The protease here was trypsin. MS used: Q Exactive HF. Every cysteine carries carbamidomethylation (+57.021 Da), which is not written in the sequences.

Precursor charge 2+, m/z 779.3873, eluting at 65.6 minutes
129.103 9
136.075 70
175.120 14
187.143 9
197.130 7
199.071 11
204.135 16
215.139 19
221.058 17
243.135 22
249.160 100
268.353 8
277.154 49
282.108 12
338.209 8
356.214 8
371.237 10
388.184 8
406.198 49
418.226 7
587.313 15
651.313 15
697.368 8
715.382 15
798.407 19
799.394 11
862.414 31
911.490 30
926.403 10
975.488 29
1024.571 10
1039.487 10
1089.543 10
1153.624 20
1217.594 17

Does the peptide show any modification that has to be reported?
Yes. Modification list: oxidation on M6 and oxidation on M10.

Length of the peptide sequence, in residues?
Residues: 12.

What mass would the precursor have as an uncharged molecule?
1556.760 Da = 2 × (m/z − 1.00728).

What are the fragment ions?
175.12 y1 +R, 651.31 y5, 926.40 y7 +M(ox)Q, 1039.49 y8 +I, 277.15 b2 +YI, 406.20 b3 +E, 371.24 y3-CH4SO, 587.31 y5-CH4SO, 862.41 y7-CH4SO, 975.49 y8-CH4SO, 388.18 b3-H2O, 249.16 a2, 215.14 int IE-CO, 243.14 int IE, 136.08 Y immonium

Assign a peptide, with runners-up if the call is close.
1. YIEIIM(ox)QTDM(ox)IR	99%

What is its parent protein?
Phosphoenolpyruvate carboxylase (ppc, Q04KL8, Streptococcus pneumoniae), residues 181 to 192.